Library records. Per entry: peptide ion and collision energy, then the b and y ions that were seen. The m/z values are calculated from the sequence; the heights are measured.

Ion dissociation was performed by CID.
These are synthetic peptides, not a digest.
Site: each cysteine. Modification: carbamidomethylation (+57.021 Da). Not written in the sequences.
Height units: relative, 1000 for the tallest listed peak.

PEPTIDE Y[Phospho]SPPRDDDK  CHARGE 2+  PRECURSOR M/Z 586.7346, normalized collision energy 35
[
262.14	310 y2
324.65	10 y5++
377.17	120 y3
421.70	1000 y7++
428.12	10 b3
456.17	30 b7++
465.22	160 y8++
492.19	30 y4
513.68	50 b8++
525.17	60 b4
648.29	80 y5
681.28	110 b5
745.35	150 y6
796.30	120 b6
842.40	90 y7
911.33	720 b7
1026.36	110 b8
]

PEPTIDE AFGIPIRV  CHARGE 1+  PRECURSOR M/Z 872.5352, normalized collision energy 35
[
484.32	400 y4
597.41	100 y5
654.43	200 y6
755.46	1000 b7
]

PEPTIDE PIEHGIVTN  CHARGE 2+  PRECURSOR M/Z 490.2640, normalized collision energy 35
[
211.14	30 b2
234.11	420 y2
324.18	50 b6++
333.18	240 y3
340.19	30 b3
373.71	180 b7++
424.24	380 b8++
446.26	30 y4
477.25	50 b4
503.28	40 y5
534.27	50 b5
640.34	40 y6
647.35	790 b6
746.42	1000 b7
769.38	70 y7
847.47	330 b8
882.47	20 y8
]

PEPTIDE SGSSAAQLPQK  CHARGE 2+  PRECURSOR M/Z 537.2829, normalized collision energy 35
[
232.09	50 b3
275.17	20 y2
319.12	40 b4
372.22	1000 y3
378.22	20 y7++
390.16	210 b5
421.74	40 y8++
461.20	100 b6
465.26	120 y9++
485.31	490 y4
493.77	30 y10++
589.26	170 b7
613.37	340 y5
684.40	930 y6
702.34	420 b8
755.44	220 y7
799.39	30 b9
842.47	130 y8
927.45	100 b10
929.51	30 y9
]

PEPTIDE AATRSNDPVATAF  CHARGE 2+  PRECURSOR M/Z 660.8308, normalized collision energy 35
[
237.12	69 y2
338.17	69 y3
400.23	28 b4
409.21	83 y4
456.73	28 b9++
492.25	125 b10++
542.77	528 b11++
578.29	1000 b12++
589.79	14 y11++
601.31	42 b6
605.33	153 y6
716.33	236 b7
720.36	14 y7
813.38	14 b8
912.45	292 b9
921.43	14 y9
983.49	375 b10
1084.54	222 b11
1155.58	28 b12
]

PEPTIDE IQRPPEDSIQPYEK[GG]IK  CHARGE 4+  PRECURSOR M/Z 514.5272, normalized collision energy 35
[
242.15	30 b2
260.20	20 y2
316.19	10 y4++
398.25	20 b3
418.72	30 b7++
446.25	620 y6++
462.23	120 b8++
488.58	20 y11+++
495.30	90 b4
502.33	180 y3
518.77	180 b9++
582.80	1000 b10++
599.30	50 b14+++
605.32	90 y14+++
631.38	390 y4
637.00	30 b15+++
648.01	110 y15+++
667.85	10 y10++
712.86	40 b12++
721.40	10 b6
777.38	30 b13++
794.44	40 y5
891.49	340 y6
898.45	20 b14++
923.46	40 b8
]

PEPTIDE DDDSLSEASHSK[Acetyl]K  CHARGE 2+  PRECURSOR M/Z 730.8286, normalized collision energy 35
[
231.06	50 b2
317.22	70 y2
346.09	60 b3
404.25	220 y3
414.71	130 y7++
433.12	120 b4
458.23	60 y8++
514.77	70 y9++
529.21	20 b10++
541.31	170 y4
546.20	70 b5
558.29	380 y10++
615.80	540 y11++
628.34	350 y5
633.24	50 b6
657.78	30 b12++
673.32	350 y12++
699.38	440 y6
762.28	20 b7
828.42	290 y7
833.32	50 b8
915.45	1000 y8
920.35	30 b9
1028.54	150 y9
1057.41	110 b10
1115.57	60 y10
1144.44	80 b11
1230.60	10 y11
1314.54	140 b12
]

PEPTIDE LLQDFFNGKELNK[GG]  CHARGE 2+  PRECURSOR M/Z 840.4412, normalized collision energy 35
[
261.16	300 y1
355.23	80 b3
375.20	430 y2
458.75	10 y7++
470.26	210 b4
488.28	210 y3
532.28	20 y8++
596.80	10 b10++
605.81	40 y9++
617.33	320 b5
653.35	40 b11++
663.33	30 y10++
710.37	250 b12++
727.36	310 y11++
745.42	160 y5
764.40	180 b6
783.90	600 y12++
802.44	720 y6
878.44	150 b7
916.48	760 y7
935.46	60 b8
1063.56	1000 b9
1192.60	320 b10
1210.62	400 y9
1305.68	620 b11
1325.65	360 y10
1419.73	560 b12
1453.71	40 y11
]

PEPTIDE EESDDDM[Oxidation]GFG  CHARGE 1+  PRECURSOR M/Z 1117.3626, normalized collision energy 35
[
427.16	30 y4
542.19	40 y5
576.18	20 b5
657.22	40 y6
691.21	50 b6
772.25	70 y7
838.24	190 b7
859.28	160 y8
895.26	130 b8
988.32	40 y9
1042.33	1000 b9
]

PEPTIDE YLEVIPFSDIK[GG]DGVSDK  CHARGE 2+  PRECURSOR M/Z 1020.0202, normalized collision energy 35
[
349.17	20 y3
406.20	80 b3
505.27	200 b4
618.35	100 b5
620.29	30 y6
711.35	80 y12++
767.89	30 y13++
817.43	20 y14++
862.47	40 b7
881.95	30 y15++
949.50	10 b8
975.51	40 y8
1090.54	30 y9
1177.61	50 b10
1324.64	20 y11
1419.75	10 b11
1421.69	1000 y12
1534.78	100 y13
1633.84	10 y14
1690.87	20 b14
]

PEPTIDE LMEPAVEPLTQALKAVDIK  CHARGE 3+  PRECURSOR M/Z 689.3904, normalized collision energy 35
[
245.13	50 b2
260.20	30 y2
374.17	70 b3
375.22	20 y3
641.33	20 b6
648.90	130 y12++
713.42	150 y13++
762.95	50 y14++
798.47	40 y15++
847.00	1000 y16++
903.99	50 b17++
911.52	400 y17++
977.04	30 y18++
]